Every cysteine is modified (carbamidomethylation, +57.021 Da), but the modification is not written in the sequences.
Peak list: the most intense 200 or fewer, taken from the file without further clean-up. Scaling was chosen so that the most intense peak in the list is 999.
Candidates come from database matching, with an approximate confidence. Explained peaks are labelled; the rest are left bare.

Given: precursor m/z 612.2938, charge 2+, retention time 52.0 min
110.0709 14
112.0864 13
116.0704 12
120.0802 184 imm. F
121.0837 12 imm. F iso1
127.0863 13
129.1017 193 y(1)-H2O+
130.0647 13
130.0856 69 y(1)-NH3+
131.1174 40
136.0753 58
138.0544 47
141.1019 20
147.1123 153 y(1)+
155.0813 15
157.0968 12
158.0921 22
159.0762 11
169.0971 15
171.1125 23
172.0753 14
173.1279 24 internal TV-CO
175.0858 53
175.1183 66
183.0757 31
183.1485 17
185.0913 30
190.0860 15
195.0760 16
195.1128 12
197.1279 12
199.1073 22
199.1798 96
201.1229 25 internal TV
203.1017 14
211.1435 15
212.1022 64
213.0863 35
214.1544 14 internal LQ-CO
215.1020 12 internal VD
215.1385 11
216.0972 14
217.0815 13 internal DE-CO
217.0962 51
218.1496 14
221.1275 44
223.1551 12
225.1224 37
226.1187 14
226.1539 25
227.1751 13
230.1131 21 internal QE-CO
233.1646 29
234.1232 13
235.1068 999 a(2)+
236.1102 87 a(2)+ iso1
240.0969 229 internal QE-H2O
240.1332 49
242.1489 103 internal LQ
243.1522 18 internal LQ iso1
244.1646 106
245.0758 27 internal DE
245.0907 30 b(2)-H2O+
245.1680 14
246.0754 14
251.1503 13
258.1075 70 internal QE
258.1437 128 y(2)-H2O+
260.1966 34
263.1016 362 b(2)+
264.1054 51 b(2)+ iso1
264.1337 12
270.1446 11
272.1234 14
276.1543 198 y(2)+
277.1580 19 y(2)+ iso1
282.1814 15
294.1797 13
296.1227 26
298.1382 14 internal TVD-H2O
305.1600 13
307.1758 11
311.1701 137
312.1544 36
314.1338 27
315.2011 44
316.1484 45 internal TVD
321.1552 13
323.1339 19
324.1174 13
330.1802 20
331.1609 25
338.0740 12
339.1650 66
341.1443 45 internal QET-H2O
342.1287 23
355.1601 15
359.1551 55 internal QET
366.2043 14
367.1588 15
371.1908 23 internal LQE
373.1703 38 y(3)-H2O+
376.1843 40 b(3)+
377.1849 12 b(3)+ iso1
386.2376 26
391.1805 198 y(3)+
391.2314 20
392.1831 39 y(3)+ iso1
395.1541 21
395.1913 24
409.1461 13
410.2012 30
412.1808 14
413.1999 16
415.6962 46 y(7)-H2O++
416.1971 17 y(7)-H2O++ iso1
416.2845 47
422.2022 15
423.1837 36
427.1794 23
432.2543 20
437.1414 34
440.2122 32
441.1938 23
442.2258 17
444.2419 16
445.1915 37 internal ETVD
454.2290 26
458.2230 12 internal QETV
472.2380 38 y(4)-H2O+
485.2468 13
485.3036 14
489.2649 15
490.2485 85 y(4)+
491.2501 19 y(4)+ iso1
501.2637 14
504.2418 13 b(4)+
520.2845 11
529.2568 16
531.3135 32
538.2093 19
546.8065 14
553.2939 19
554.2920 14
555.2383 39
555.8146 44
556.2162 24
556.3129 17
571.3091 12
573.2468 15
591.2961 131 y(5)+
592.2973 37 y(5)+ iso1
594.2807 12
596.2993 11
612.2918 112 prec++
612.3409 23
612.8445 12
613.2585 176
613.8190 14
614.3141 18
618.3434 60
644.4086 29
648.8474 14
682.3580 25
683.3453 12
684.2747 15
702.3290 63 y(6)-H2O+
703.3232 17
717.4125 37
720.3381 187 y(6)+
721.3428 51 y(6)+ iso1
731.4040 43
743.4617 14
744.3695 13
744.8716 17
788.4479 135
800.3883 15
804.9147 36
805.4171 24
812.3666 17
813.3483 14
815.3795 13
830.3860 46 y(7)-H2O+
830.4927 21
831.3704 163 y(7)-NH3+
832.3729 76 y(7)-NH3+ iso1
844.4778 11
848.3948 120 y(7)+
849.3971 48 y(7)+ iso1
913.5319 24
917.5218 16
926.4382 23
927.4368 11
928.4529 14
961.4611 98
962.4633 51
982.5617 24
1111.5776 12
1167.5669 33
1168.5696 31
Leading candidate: DFLQETVDEK
Certainty: 0.99
PTMs: none | Molecular formula: C53H82N12O21 | Mass error: +1.1 ppm | Protein match: Centrosomal protein of 135 kDa (CEP135, Q66GS9) | Organism: Homo sapiens | Precursor neutral mass: 1222.573 Da | Residues the ladder does not order: D1-F2

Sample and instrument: Taxon: Homo sapiens. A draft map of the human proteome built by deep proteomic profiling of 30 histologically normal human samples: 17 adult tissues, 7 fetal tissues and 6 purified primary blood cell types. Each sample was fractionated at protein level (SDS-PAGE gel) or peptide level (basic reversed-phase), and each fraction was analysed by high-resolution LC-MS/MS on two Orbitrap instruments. Sample details: clinical group: histologically normal; time: adult; material: CD8+ T cells; extract: basic reversed-phase peptide fractionation; method: basic reversed-phase fractionation, LTQ Orbitrap Elite; fraction: 20. The proteins were cleaved with trypsin. The fragmentation method was HCD.